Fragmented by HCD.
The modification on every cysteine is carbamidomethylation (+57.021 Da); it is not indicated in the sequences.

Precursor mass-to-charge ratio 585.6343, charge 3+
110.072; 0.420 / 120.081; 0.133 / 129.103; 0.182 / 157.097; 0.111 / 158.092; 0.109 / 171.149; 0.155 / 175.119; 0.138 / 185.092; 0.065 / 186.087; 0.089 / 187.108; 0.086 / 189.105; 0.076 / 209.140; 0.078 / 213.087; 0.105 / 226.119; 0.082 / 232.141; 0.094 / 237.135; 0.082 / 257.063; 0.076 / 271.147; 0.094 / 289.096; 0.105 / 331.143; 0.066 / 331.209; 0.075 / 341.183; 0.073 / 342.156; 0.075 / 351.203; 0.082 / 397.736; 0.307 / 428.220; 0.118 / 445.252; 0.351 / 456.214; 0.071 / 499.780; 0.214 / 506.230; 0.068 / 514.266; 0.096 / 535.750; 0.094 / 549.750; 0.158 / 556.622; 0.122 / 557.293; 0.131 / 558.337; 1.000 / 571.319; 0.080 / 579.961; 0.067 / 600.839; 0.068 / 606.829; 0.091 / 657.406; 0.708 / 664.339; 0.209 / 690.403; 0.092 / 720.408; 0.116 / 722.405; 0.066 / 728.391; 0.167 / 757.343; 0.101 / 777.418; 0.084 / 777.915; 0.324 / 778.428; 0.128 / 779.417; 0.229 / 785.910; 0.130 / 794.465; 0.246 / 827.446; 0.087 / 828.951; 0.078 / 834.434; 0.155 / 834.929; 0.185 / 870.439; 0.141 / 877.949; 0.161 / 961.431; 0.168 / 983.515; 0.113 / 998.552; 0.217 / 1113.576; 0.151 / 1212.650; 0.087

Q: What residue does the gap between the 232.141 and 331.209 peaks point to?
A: The gap is 99.068, which matches valine (V), residue mass 99.068.

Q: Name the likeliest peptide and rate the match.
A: SPDKDVDGFHVINVGR
Certainty: 99%

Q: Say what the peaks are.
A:
Imm-H: 110.072
Imm-F: 120.081
a2: 157.097
y1-NH3: 158.092
y1: 175.119
b2: 185.092
internal-HV-CO: 209.140
internal-PD: 213.087
y2: 232.141
internal-HV: 237.135
y3: 331.209
internal-PDK: 341.183
internal-GFH: 342.156
y7++: 397.736
y4: 445.252
y9++: 499.780
b10++: 549.750
y15+++: 556.622
y10++: 557.293
y5: 558.337
parent-NH3+++: 579.961
y11++: 606.829
y6: 657.406
y12++: 664.339
y13++: 728.391
b7: 757.343
y14++: 785.910
y7: 794.465
y15++: 834.434
y15++ isotope: 834.929
parent++: 877.949
b9: 961.431
y9: 998.552
y10: 1113.576
y11: 1212.650